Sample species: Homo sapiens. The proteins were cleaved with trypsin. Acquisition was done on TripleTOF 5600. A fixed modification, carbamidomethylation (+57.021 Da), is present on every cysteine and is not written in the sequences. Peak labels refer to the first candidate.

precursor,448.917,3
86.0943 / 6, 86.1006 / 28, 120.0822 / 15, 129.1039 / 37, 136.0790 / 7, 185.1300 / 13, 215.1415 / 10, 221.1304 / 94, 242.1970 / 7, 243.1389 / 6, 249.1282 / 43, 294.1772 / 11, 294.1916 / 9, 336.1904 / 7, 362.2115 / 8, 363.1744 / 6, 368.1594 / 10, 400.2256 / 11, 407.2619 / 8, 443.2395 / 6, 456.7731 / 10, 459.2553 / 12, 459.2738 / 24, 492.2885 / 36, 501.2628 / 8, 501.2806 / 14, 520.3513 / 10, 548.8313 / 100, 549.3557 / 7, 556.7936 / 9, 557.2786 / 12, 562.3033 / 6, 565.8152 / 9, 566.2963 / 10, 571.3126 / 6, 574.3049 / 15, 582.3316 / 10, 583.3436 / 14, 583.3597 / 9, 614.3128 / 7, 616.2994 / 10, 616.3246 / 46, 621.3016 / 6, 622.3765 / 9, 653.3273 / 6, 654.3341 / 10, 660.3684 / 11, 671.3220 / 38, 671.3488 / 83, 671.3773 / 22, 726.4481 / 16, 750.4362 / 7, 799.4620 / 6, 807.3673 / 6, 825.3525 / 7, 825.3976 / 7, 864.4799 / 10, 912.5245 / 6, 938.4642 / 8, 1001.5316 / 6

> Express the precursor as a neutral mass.
Multiplying (m/z − 1.00728) by 3 gives a neutral mass of 1343.729 Da.

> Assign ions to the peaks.
y10 2+ 616.3246
y1-H2O 129.1039
imm F 120.0822
y8 2+ 501.2806
y9-NH3 2+ 557.2786
y2 294.1772
y7 864.4799
b2 215.1415
y4 520.3513
y9-H2O 2+ 556.7936
y3 407.2619
b8 938.4642
y6 750.4362
p-NH3 3+ 443.2395
y8 1001.5316
imm L/I 86.0943
b7-H2O 807.3673

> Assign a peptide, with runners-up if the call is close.
LTEHNETILFK (high)

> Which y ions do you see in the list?
y2, y3, y4, y6, y7, y8 and y10.

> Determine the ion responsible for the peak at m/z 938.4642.
Ion: b8. m/z: 938.4642. Corresponds to the first 8 residues (LTEHNETI), charge 1+.